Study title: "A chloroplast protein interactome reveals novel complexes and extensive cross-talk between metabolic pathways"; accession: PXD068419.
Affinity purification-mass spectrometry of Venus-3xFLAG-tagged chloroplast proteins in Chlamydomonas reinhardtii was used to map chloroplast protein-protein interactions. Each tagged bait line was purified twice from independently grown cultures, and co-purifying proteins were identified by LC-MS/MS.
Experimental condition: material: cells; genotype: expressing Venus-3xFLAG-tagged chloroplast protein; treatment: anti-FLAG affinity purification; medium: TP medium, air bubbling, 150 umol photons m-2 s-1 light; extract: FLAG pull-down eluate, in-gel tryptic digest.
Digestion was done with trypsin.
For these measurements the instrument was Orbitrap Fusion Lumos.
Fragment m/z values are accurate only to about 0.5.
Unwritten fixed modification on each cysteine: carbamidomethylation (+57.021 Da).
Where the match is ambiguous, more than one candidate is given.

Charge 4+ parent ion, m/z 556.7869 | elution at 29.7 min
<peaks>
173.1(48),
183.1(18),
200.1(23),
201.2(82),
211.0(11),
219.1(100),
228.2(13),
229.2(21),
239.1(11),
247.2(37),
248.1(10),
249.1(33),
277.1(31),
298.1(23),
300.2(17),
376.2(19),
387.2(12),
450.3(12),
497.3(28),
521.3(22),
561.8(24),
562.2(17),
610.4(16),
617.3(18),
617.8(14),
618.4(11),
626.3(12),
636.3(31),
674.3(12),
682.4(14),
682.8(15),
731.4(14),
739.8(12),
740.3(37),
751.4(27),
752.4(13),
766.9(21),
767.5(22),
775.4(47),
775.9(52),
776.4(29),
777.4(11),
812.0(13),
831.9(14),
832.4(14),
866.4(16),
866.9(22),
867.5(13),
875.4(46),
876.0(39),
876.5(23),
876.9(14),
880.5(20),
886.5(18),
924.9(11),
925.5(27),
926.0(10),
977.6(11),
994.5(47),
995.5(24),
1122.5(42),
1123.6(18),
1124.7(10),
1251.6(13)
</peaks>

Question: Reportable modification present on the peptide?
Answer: No modifications to list.

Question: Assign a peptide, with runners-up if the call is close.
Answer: VFEVSLADLQKNEDDAFRK
Confidence: 99%
Alternative assignments: none in contention

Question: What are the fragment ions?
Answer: y3 450.3, y4 521.3, y5 636.3, y6 751.4, y7 880.5, y8 994.5, y9 1122.5, y9^2 561.8, y10^2 626.3, y11^2 682.8, y12^2 740.3, y13^2 775.9, y14^2 831.9, y15^2 875.4, y16^2 925.5, b2 247.2, b3 376.2, a2 219.1, y6+i 752.4, y8+i 995.5, y9+i 1123.6